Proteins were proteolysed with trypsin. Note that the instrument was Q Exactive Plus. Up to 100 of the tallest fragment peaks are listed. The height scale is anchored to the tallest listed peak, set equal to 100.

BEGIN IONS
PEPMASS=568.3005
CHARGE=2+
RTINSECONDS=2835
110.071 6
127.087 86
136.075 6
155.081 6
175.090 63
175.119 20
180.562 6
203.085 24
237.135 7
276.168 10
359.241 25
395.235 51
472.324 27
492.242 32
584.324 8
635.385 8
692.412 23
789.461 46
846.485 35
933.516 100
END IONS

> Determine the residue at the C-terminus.
Arginine (R)

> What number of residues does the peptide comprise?
The peptide has 11 residues.

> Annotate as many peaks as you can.
mz,ion
127.087,GP-CO internal
136.075,imm Y
155.081,GP internal
175.090,a2
175.119,y1
203.085,b2
359.241,y3
395.235,y7²⁺
472.324,y4
635.385,y5
692.412,y6
789.461,y7
846.485,y8
933.516,y9

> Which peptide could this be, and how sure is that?
AMSGPGYIALR
P(correct): 0.99

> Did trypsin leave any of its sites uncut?
No missed sites.

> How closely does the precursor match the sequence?
Since the calculated m/z is 568.3001, the error works out to +0.8 ppm.

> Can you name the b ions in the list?
b2.

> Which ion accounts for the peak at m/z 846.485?
At m/z 846.485: y8, corresponding to the last 8 residues (GPGYIALR), charge 1+.